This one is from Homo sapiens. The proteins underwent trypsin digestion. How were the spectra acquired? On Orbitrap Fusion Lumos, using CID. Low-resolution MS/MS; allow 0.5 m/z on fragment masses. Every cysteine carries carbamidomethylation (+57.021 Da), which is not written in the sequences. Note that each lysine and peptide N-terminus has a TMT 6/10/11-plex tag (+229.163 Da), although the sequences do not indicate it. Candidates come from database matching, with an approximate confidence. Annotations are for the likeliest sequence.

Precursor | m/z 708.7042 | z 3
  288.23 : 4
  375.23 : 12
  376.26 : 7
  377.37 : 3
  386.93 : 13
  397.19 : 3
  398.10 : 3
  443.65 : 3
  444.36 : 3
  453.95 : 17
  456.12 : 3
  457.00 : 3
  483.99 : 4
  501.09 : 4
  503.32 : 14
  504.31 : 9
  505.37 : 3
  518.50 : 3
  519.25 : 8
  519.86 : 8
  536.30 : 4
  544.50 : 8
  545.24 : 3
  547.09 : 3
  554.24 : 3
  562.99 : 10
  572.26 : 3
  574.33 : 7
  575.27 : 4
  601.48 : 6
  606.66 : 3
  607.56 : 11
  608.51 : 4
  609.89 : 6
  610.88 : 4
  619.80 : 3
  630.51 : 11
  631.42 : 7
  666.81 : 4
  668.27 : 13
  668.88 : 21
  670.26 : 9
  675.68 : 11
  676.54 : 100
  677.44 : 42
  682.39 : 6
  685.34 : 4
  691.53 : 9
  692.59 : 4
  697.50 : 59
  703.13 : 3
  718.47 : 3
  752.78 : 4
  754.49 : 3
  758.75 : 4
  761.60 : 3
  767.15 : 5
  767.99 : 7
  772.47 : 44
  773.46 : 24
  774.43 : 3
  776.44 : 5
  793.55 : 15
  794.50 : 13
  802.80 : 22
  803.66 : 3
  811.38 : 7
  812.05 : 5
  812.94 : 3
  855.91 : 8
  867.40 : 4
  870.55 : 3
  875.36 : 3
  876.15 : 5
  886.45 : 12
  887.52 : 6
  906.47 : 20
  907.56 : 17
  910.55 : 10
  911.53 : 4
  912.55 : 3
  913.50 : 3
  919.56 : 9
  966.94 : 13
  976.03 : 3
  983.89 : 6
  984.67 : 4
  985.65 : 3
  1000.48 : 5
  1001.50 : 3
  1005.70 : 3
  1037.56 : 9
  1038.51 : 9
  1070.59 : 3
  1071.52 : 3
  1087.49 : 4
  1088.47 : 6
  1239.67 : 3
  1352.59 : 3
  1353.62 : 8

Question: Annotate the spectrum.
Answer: 288.23 = y2 | 375.23 = y3 | 503.32 = y4 | 574.33 = y5 | 772.47 = y7 | 386.93 = y7^2+ | 886.45 = y8 | 1000.48 = y9 | 1087.49 = y10 | 544.50 = y10^2+ | 609.89 = y11^2+ | 630.51 = b4 | 793.55 = b5 | 906.47 = b6 | 453.95 = b6^2+ | 1037.56 = b7 | 562.99 = b8^2+ | 1352.59 = b10 | 676.54 = b10^2+ | 754.49 = y7-H2O | 773.46 = y7 13C | 887.52 = y8 13C | 1001.50 = y9 13C

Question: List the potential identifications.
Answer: GTLEYLMSNNPTAQSLR
Reliability: 0.99

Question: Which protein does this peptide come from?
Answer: Cytosolic carboxypeptidase 1 (AGTPBP1, Q9UPW5), residues 932 to 948.

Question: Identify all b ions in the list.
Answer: b4, b5, b6, b7, b8 and b10.

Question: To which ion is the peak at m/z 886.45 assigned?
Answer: Ion y8 is the peak at m/z 886.45: the last 8 residues (NPTAQSLR), charge 1+.